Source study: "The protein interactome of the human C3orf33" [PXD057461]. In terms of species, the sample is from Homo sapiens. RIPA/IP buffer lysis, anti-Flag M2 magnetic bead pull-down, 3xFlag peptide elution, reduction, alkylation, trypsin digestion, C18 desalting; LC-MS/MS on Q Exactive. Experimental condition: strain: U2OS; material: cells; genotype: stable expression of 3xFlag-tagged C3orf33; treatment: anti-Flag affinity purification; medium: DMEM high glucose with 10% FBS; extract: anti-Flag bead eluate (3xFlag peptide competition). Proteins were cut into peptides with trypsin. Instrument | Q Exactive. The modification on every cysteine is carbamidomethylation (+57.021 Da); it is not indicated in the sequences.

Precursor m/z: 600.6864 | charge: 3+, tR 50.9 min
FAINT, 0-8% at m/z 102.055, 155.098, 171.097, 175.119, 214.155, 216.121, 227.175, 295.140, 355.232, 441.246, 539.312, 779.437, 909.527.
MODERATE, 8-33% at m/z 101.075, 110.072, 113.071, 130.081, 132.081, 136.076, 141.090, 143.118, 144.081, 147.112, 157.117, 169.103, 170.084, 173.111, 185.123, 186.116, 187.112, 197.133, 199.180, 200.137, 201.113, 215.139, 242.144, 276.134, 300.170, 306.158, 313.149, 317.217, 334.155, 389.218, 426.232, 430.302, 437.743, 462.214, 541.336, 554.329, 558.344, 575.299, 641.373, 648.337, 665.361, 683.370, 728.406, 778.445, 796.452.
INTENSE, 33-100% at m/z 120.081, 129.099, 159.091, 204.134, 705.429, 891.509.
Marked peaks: 147.11: y1 | 204.13: y2 | 317.22: y3 | 430.30: y4 | 705.43: y6 | 891.51: y7 | 186.12: b3^2+ | 683.37: b6 | 796.45: b7 | 909.53: b8 | 541.34: y5-NH3 | 437.74: y7-NH3^2+ | 665.36: b6-H2O | 778.45: b7-H2O | 779.44: b7-NH3 | 539.31: b9-H2O^2+ | 102.06: a1 | 215.14: a2 | 199.18: int LL-CO | 227.18: int LL | 276.13: int FQ | 295.14: int PSQ-H2O | 300.17: int LW | 306.16: int WF-CO | 313.15: int PSQ | 334.16: int WF | 355.23: int QLL | 389.22: int FQL | 426.23: int PSQL | 441.25: int KPSQ | 462.21: int WFQ | 575.30: int LWFQ | 120.08: imm(F) | 159.09: imm(W)
Proposed peptides:
1) ELKPSQLLWFQLLGK | 0.99
Modified residues: none
Precursor error: +1.6 ppm
Intensity explained: 58%
Backbone bonds with an ion: 9 of 14
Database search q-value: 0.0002
Measured neutral mass: 1799.037 Da
Order not fixed by the main ion series: E1-K3, P4-Q6, F10-Q11